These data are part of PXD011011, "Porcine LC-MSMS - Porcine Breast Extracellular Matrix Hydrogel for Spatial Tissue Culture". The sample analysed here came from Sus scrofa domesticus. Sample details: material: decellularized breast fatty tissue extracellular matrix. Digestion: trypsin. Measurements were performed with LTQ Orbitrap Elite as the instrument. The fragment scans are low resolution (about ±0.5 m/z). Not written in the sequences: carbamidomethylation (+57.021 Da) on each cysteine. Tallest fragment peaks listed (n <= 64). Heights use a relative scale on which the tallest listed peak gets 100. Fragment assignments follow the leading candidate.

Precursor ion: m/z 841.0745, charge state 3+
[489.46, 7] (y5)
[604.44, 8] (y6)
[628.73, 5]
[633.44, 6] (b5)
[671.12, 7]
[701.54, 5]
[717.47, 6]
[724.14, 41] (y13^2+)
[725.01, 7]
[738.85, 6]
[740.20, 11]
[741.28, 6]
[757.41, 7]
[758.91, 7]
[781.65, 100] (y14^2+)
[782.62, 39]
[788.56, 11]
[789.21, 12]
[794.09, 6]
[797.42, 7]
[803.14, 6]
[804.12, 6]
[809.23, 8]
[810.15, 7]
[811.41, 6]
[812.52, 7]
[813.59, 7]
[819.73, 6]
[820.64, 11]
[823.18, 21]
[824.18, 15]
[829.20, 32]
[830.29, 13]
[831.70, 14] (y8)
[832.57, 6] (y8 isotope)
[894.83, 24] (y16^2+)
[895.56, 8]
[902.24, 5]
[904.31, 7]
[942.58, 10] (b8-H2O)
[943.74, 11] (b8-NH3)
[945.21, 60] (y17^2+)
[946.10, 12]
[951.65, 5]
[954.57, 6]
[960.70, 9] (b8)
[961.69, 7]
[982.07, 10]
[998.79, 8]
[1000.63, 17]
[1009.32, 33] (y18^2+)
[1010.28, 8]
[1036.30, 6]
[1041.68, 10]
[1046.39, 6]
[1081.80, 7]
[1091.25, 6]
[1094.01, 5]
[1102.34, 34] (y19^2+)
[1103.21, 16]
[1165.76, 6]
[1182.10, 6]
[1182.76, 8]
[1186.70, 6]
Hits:
- GTCWQTIIDGRCEININ(deam)GATLK (prob. 0.95)
Error: -3.3 ppm
Share of listed intensity explained: 44%
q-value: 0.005
Measured neutral mass: 2520.202 Da
Residues whose order the peaks leave open: G1-C3, G10-I14, N15-I16, G18-K22